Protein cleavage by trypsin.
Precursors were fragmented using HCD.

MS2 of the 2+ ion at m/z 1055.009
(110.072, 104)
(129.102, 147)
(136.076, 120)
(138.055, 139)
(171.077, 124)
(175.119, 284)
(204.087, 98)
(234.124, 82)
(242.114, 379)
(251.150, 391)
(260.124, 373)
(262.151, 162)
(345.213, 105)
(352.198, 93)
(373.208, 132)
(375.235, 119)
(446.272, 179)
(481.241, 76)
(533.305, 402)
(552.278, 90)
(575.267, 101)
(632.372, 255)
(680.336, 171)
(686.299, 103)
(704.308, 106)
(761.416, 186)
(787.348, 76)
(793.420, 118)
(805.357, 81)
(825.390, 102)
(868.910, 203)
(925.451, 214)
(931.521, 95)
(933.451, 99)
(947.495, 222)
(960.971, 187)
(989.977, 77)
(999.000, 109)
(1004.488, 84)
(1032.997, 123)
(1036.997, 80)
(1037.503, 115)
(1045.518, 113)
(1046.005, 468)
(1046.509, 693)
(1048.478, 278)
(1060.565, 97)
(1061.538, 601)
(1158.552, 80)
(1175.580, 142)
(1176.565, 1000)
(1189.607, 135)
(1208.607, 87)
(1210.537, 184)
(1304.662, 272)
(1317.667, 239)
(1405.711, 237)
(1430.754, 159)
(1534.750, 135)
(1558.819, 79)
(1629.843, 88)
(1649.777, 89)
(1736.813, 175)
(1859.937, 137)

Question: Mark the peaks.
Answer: y1 (175.12) | y2 (262.15) | y3 (375.24) | y4 (446.27) | y5 (533.31) | y6 (632.37) | y7 (761.42) | y8 (947.50) | y9 (1061.54) | y10 (1176.57) | y11 (1304.66) | y12 (1405.71) | y13 (1534.75) | y14 (1649.78) | y14(2+) (825.39) | y15 (1736.81) | y15(2+) (868.91) | y16(2+) (925.45) | y17(2+) (960.97) | y18(2+) (1004.49) | b3 (260.12) | b4 (373.21) | b6 (575.27) | b7 (704.31) | b8 (805.36) | b9 (933.45) | b10 (1048.48) | y10-H2O (1158.55) | b2-H2O (171.08) | b3-H2O (242.11) | b7-H2O (686.30) | b8-H2O (787.35) | a4 (345.21) | precursor-H2O(2+) (1046.01) | precursor-H2O(2+) isotope (1046.51)

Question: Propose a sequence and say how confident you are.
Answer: TSALSDETKN[+0.9840]NWEVSALSR (very high)

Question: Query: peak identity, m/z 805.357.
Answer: The ion observed at m/z 805.357 is b8. It represents the first 8 residues (TSALSDET), charge 1+.

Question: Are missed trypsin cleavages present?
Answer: Missed cleavage count: 1; located after K9.